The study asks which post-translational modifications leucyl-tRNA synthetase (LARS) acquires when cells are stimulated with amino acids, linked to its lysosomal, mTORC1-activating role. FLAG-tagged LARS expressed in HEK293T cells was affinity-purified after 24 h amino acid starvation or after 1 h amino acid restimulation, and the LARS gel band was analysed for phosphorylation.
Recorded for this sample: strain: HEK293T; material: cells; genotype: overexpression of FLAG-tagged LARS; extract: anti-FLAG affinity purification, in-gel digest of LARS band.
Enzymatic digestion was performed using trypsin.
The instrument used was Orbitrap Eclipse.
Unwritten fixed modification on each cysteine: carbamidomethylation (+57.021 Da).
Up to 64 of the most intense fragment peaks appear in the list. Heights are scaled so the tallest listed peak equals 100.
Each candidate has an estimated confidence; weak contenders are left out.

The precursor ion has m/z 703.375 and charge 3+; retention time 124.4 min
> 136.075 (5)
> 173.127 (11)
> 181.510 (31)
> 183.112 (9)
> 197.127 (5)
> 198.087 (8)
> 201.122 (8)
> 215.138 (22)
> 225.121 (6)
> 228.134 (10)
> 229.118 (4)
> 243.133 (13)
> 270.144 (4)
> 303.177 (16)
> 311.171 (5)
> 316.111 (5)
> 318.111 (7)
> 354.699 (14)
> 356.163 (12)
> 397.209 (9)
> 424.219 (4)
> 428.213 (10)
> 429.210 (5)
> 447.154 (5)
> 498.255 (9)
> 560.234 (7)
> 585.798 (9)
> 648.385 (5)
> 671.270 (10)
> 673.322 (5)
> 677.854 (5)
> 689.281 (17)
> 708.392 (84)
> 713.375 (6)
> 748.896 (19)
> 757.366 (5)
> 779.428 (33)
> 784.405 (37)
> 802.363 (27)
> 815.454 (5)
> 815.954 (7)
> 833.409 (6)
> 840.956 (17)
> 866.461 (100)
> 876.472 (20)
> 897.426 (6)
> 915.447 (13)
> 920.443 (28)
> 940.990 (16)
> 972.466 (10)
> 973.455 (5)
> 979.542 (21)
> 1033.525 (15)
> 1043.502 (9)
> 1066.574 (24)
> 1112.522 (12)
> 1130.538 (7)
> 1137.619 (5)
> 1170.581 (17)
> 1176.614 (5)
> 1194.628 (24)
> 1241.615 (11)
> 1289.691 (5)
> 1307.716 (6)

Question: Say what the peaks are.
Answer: 303.177 is y2 +QR, 833.409 is y8, 920.443 is y9 +S, 1033.525 is y10 +I, 1170.581 is y11 +H, 585.798 is y11++, 1241.615 is y12 +A, 677.854 is y13++ +L, 713.375 is y14++ +A, 748.896 is y15++ +A, 784.405 is y16++ +A, 840.956 is y17++ +L, 876.472 is y18++ +A, 940.990 is y19++ +E, 228.134 is b3 +GAV, 428.213 is b5 +EA

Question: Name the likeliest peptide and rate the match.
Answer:
1) GAVEALAAALAHISGATSVDQR (0.99)
Probable second peptide in the scan: ELMGEEILGASLSAPLTSYK, charge 3, m/z 703.70; its peaks: 243.133 is b2, 397.209 is y3, 498.255 is y4, 560.234 is b5, 689.281 is b6, 708.392 is y6, 779.428 is y7, 802.363 is b7, 866.461 is y8, 915.447 is b8, 972.466 is b9, 979.542 is y9, 1043.502 is b10, 1066.574 is y10, 1130.538 is b11, 1137.619 is y11, 1194.628 is y12, 1307.716 is y13